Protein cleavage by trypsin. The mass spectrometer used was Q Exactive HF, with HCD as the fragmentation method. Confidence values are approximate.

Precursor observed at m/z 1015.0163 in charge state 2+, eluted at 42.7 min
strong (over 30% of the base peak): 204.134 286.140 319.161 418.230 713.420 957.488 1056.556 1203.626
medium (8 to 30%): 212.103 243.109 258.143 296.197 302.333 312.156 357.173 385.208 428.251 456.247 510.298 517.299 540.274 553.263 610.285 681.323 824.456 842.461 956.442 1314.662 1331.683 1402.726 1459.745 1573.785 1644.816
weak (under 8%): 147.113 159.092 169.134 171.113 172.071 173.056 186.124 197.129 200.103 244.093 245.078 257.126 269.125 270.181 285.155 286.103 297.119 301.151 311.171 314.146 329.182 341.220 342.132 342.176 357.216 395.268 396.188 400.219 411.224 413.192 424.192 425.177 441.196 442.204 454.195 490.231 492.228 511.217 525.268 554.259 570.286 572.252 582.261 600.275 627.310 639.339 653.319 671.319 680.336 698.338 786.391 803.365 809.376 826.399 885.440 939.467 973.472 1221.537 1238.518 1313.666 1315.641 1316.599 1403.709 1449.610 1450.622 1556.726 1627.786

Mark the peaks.
147.11 y1 +K, 204.13 y2 +G, 319.16 y3 +D, 418.23 y4 +V, 517.30 y5 +V, 713.42 y7 +PV, 842.46 y8 +E, 957.49 y9 +D, 1056.56 y10 +V, 1203.63 y11 +F, 1331.68 y12 +Q, 1402.73 y13 +A, 1459.75 y14 +G, 1573.79 y15 +N, 1644.82 y16 +A, 173.06 b2 +DG, 286.14 b3 +L, 385.21 b4 +V, 456.25 b5 +A, 570.29 b6 +N, 627.31 b7 +G, 826.40 b9 +AQ, 973.47 b10 +F, 1316.60 b13 +VDE, 186.12 y2-18, 301.15 y3-18, 400.22 y4-18, 824.46 y8-18, 1313.67 y12-18, 1314.66 y12-17, 1627.79 y16-17, 553.26 b6-17, 610.29 b7-17, 680.34 b8-18, 681.32 b8-17, 809.38 b9-17, 956.44 b10-17, 258.14 a3, 428.25 a5, 169.13 internal-PV-28, 171.11 internal-GL, 172.07 internal-NG, 197.13 internal-PV, 200.10 internal-AQ, 243.11 internal-ANG, 245.08 internal-DE, 257.13 internal-GAQ, 270.18 internal-GLV, 285.16 internal-VAN, 296.20 internal-PVV, 314.15 internal-ANGA, 341.22 internal-GLVA, 342.13 internal-DEP, 342.18 internal-VANG, 395.27 internal-PVVV, 441.20 internal-VDEP, 490.23 internal-QFVD

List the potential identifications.
DGLVANGAQFVDEPVVVDGK
Confidence in the match: very high, 99%

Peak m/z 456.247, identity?
The identity of the m/z 456.247 peak is b5: the first 5 residues (DGLVA), charge 1+.